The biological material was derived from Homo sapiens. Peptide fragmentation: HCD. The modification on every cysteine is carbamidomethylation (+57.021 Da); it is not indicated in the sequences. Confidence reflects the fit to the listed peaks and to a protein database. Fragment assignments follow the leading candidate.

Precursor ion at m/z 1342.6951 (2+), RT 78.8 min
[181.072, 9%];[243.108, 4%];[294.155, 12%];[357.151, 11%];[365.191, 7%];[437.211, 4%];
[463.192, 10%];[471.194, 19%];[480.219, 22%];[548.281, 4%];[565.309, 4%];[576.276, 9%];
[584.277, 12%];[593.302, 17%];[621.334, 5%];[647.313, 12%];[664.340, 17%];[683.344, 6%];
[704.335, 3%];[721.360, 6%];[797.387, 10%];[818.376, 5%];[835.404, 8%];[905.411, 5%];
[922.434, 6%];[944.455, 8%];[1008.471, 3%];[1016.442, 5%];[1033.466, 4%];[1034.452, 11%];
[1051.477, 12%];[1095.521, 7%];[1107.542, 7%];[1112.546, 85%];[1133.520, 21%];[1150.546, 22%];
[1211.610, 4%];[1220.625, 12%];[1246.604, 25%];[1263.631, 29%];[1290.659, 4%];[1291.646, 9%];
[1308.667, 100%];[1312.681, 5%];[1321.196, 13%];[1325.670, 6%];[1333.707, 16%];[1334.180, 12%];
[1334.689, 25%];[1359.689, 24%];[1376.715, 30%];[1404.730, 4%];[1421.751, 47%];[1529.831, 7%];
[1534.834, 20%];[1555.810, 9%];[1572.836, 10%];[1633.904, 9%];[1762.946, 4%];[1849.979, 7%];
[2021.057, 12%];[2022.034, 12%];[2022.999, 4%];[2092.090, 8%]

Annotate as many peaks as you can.
1308.667 is y(13); 1112.546 is y(11); 1421.751 is y(14); 1376.715 is b(13); 1263.631 is b(12); 1246.604 is b(12)-NH3; 1334.689 is precursor-NH3^2+i; 1359.689 is b(13)-NH3; 1150.546 is b(11); 480.219 is b(4); 1133.520 is b(11)-NH3; 1534.834 is y(15); 471.194 is y(5); 664.340 is b(6); 593.302 is b(5); 2021.057 is y(20); 1334.180 is precursor-NH3^2; 584.277 is y(6); 294.155 is b(2); 1051.477 is b(10); 1034.452 is b(10)-NH3; 357.151 is y(4); 1572.836 is b(15); 797.387 is y(8); 1633.904 is y(16); 1555.810 is b(15)-NH3; 181.072 is b(1); 1291.646 is y(13)-NH3; 835.404 is b(8); 944.455 is y(9); 2092.090 is y(21); 1095.521 is y(11)-NH3; 365.191 is b(3); 1849.979 is y(18); 721.360 is b(7); 683.344 is y(7); 922.434 is b(9); 818.376 is b(8)-NH3; 905.411 is b(9)-NH3; 1404.730 is y(14)-NH3; 1211.610 is y(12); 1762.946 is y(17); 1033.466 is b(10)-H2O; 243.108 is y(2); 565.309 is a(5); 1290.659 is y(13)-H2O

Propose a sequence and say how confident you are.
(carb)-HIADLAGNSEVILPVPAFNVINGGSH (99%)

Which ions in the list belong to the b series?
b1, b2, b3, b4, b5, b6, b7, b8, b9, b10, b11, b12, b13 and b15.